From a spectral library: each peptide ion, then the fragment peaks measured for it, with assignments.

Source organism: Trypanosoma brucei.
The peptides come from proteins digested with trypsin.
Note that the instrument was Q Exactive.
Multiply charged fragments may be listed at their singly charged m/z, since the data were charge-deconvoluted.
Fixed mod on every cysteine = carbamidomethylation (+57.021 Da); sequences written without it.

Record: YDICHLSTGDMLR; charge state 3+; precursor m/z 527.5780
110.072 18 immonium H
120.081 20
127.087 21
129.103 20
130.086 11
136.076 85 immonium Y
147.113 15
155.082 34
157.134 8
173.129 13
175.119 22 y1
199.181 22
200.103 12
201.123 12
227.175 12
233.092 11
251.103 8 a2
260.198 12
268.165 15
319.171 7
383.193 15
419.243 11 y3
515.262 7 y9^2
544.321 10
648.332 14
670.388 100
675.362 20
692.337 11 y6
779.373 40 y7
785.414 11
845.463 15
892.456 12 y8
942.519 36
1029.512 9 y9
1040.570 17
1093.562 11
1189.545 10 y10
1352.756 22
1465.833 8
1581.908 15
Estimated confidence: 0.99

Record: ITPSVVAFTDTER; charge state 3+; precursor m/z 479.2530
101.071 7
110.072 16
120.081 33 immonium F
136.076 6
167.082 6
173.129 6
175.119 23 y1
185.092 6
185.165 8
187.112 7
187.144 8 a2
199.180 10
215.139 6 b2
227.176 9
252.109 13 y4-17^2
266.150 9
284.160 7
351.178 20
356.193 13
373.220 31
405.209 13 y3
460.252 63
464.262 20
520.234 10 y4
555.323 9
573.336 100
592.320 20
615.355 9
616.357 12
621.278 16 y5
632.318 7
649.342 89
672.404 57
734.428 10
745.403 8
762.425 35
768.352 9 y6
839.389 11 y7
842.509 10
861.492 12
Estimated confidence: 0.99